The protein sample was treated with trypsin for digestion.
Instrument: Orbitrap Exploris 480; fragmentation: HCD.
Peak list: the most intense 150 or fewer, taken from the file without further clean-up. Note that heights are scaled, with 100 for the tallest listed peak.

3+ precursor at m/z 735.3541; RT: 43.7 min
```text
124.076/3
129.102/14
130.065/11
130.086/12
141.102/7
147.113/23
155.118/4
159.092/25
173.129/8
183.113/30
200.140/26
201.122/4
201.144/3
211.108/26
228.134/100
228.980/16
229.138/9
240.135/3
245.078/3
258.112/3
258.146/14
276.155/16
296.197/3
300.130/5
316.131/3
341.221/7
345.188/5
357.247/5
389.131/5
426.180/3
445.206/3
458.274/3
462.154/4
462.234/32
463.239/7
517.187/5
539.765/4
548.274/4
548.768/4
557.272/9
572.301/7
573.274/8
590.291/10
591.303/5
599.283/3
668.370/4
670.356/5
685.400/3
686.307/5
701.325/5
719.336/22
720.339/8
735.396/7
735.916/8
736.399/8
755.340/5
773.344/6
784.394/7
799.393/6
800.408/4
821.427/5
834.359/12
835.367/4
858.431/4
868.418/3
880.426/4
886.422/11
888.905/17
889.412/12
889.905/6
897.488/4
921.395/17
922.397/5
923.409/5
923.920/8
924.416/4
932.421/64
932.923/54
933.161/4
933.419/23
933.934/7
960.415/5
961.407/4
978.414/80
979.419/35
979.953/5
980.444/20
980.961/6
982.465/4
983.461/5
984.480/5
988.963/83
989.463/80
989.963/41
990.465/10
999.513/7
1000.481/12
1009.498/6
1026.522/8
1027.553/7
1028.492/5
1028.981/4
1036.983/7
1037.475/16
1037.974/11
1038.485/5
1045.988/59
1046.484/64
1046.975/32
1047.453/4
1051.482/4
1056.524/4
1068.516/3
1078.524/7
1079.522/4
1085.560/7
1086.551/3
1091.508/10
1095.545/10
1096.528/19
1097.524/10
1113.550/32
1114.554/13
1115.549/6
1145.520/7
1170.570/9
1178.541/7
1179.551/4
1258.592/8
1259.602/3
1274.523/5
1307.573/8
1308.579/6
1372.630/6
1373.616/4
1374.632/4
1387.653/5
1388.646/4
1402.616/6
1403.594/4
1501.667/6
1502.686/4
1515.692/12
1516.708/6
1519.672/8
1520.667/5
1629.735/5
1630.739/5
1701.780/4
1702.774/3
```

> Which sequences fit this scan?
INLSTRPDESIGSDEQWEK, almost certain

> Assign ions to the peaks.
129.10: y1-H2O, 130.09: y1-NH3, 147.11: y1, 159.09: immonium W, 173.13: LS-CO internal, 183.11: LS-H2O internal, 200.14: a2, 201.12: LS internal, 201.14: a2 iso1, 211.11: b2-NH3, 228.13: b2, 229.14: b2 iso1, 245.08: DE internal, 258.15: y2-H2O, 276.16: y2, 316.13: WE internal, 341.22: b3, 345.19: STR internal, 389.13: GSDE internal, 445.21: y3-NH3, 458.27: LSTR internal, 462.23: y3, 463.24: y3 iso1, 548.27: b10-H2O(2+), 548.77: b10-NH3(2+), 557.27: b10(2+), 573.27: y4-NH3, 590.29: y4, 668.37: b6-NH3, 685.40: b6, 701.33: y5-H2O, 719.34: y5, 720.34: y5 iso1, 834.36: y6, 835.37: y6 iso1, 888.91: y15(2+), 889.41: y15(2+) iso1, 897.49: b8, 921.40: y7, 922.40: y7 iso1, 923.41: y16-H2O(2+), 923.92: y16-NH3(2+), 924.42: y16-NH3(2+) iso1, 932.42: y16(2+), 932.92: y16(2+) iso1, 933.42: y16(2+) iso2, 960.42: y8-H2O, 978.41: y8, 979.42: y8 iso1, 979.95: y17-H2O(2+), 980.44: y17-NH3(2+), 988.96: y17(2+), 989.46: y17(2+) iso1, 989.96: y17(2+) iso2, 990.47: y17(2+) iso3, 1009.50: b9-NH3, 1026.52: b9, 1036.98: y18-H2O(2+), 1037.48: y18-NH3(2+), 1037.97: y18-NH3(2+) iso1, 1045.99: y18(2+), 1046.48: y18(2+) iso1, 1085.56: a10, 1091.51: y9, 1095.55: b10-H2O, 1096.53: b10-NH3, 1097.52: b10-NH3 iso1, 1113.55: b10, 1114.55: b10 iso1, 1115.55: b10 iso2, 1178.54: y10, 1179.55: y10 iso1, 1307.57: y11, 1308.58: y11 iso1, 1519.67: y13, 1520.67: y13 iso1

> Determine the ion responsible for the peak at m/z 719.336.
Assignment for m/z 719.336: y5, i.e. the last 5 residues (EQWEK), charge 1+.

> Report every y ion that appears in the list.
y1, y2, y3, y4, y5, y6, y7, y8, y9, y10, y11, y13, y15, y16, y17 and y18.